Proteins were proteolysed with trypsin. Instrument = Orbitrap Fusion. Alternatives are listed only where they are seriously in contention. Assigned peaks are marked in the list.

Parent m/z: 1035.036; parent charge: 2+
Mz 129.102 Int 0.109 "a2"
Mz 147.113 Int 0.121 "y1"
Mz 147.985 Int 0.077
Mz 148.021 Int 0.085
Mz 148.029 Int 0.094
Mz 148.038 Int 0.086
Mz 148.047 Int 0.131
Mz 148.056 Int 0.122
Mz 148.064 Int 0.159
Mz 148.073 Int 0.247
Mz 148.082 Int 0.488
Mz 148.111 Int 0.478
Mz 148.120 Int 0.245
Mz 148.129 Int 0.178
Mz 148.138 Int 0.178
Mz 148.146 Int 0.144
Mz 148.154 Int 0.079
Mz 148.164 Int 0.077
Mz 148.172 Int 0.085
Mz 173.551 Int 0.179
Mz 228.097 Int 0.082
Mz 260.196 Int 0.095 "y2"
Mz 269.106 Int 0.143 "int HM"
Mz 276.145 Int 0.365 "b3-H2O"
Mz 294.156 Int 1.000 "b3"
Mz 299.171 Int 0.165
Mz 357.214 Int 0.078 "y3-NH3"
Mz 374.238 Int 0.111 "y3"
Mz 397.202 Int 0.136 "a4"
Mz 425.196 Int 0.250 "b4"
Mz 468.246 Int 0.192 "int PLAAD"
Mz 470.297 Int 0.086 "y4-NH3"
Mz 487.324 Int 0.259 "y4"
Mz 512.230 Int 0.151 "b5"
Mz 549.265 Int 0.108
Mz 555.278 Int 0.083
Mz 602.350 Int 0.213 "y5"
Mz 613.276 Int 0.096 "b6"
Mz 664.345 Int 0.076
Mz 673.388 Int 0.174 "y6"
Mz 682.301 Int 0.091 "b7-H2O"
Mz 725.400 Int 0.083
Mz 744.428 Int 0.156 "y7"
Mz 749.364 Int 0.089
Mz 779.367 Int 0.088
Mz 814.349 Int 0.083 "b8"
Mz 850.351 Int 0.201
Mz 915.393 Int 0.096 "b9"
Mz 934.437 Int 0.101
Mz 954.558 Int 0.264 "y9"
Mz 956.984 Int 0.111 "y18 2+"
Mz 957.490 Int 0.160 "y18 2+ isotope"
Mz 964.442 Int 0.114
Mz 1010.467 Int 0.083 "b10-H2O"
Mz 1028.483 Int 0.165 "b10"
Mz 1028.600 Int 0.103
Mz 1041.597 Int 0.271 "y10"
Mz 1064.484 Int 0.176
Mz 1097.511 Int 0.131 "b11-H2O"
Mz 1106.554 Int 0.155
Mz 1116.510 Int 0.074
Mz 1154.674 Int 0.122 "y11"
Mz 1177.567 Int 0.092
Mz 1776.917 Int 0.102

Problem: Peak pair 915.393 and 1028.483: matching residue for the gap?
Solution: The step is 113.090; leucine or isoleucine (L/I) has residue mass 113.084 and matches it.

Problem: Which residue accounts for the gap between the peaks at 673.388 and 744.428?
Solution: The step is 71.040; alanine (A) has residue mass 71.037 and matches it.

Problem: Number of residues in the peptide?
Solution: A total of 20 residues.

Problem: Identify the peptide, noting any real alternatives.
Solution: GVHMSTSNTISPLAADLNLK - 99%

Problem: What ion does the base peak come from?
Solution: The peak at m/z 294.156 belongs to b3, i.e. the first 3 residues (GVH), charge 1+.

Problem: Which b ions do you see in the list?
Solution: b3, b4, b5, b6, b8, b9 and b10.